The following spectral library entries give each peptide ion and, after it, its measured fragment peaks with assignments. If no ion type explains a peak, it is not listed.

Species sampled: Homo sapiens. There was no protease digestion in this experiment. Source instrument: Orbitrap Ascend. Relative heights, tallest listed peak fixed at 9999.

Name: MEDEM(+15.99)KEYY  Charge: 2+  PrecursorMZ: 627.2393
136.076  9999 [imm(Y)]
182.081  5404 [y1]
233.095  9011 [a2]
261.090  4921 [b2]
345.145  4345 [y2]
455.170  1685 [b7^2]
585.251  1632 [y4-NH3]
602.282  3823 [y4]
749.323  2202 [y5]
845.329  3398 [b7-CH4SO]
891.324  2670 [b7-H2O]
909.334  9126 [b7]
993.389  7853 [y7]
1072.394  4489 [b8]
1122.425  3148 [y8]
Estimated confidence: 0.99

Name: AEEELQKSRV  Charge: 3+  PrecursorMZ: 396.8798
173.092  4917 [a2]
201.087  1936 [b2]
300.185  1055 [y5-H2O^2]
300.678  1297 [y5-NH3^2]
361.220  4069 [y3]
365.732  1596 [y6^2]
489.315  8446 [y4]
600.352  1746 [y5-NH3]
617.373  7239 [y5]
730.458  4637 [y6]
841.490  2655 [y7-H2O]
859.502  5185 [y7]
970.532  9999 [y8-H2O]
988.544  6880 [y8]
1099.577  7239 [y9-H2O]
1117.583  5043 [y9]
Estimated confidence: 0.99

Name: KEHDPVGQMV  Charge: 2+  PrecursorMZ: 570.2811
110.071  1109 [imm(H)]
240.134  999 [b2-H2O]
249.127  2004 [y2]
258.144  708 [b2]
437.709  1193 [b8-NH3^2]
492.225  1128 [b4-H2O]
510.228  1346 [b4]
511.738  1381 [b9^2]
561.772  1000 [precursor-NH3^2]
706.352  1322 [b6]
763.370  1108 [b7]
891.434  9999 [b8]
Estimated confidence: 0.99

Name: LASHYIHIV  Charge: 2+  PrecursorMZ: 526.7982
110.071  1199 [imm(H)]
136.076  1017 [imm(Y)]
157.134  624 [a2]
185.129  320 [b2]
231.171  1041 [y2]
368.229  485 [y3]
388.163  284 [SHY internal]
414.214  370 [HYI internal]
470.256  501 [y8^2]
501.247  300 [SHYI internal]
572.284  746 [b5]
644.378  670 [y5]
657.371  283 [a6]
685.365  1417 [b6]
781.436  478 [y6]
794.434  3828 [a7]
822.427  9999 [b7]
868.473  2971 [y7]
935.512  1810 [b8]
1052.586  6240 [precursor]
Estimated confidence: 0.99

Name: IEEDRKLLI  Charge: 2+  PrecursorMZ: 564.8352
215.139  579 [a2]
243.134  551 [b2]
245.186  328 [y2]
757.495  229 [y6]
771.399  408 [b6]
856.489  509 [a7]
866.478  603 [b7-H2O]
868.531  183 [y7-H2O]
884.484  1821 [b7]
886.537  1567 [y7]
969.572  1001 [a8]
979.557  105 [b8-H2O]
997.568  2007 [b8]
1015.578  2240 [y8]
1128.663  9999 [precursor]
Estimated confidence: 0.99